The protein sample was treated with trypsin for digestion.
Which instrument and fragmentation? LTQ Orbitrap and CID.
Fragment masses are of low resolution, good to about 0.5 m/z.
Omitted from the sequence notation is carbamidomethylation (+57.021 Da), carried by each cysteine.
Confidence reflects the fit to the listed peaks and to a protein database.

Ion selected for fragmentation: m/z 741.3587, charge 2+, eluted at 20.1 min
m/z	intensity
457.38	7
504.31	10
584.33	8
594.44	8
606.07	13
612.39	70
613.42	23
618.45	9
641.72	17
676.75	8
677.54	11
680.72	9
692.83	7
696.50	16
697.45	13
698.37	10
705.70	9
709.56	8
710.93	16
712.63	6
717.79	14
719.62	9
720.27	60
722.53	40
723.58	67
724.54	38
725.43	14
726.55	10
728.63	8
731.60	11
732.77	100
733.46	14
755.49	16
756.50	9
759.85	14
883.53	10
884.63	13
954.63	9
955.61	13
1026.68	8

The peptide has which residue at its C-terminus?
Residue: arginine (R).

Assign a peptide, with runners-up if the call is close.
#1 EAAGQAAQHNSELR	confident

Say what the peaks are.
457.38 b5; 504.31 y4; 606.07 y11 2+; 618.45 y5; 732.77 precursor-H2O 2+; 755.49 y6; 756.50 y6 isotope; 883.53 y7; 954.63 y8

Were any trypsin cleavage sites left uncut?
No, none.

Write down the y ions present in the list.
y4, y5, y6, y7, y8 and y11.

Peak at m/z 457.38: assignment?
At m/z 457.38 the ion is b5, which denotes the first 5 residues (EAAGQ), charge 1+.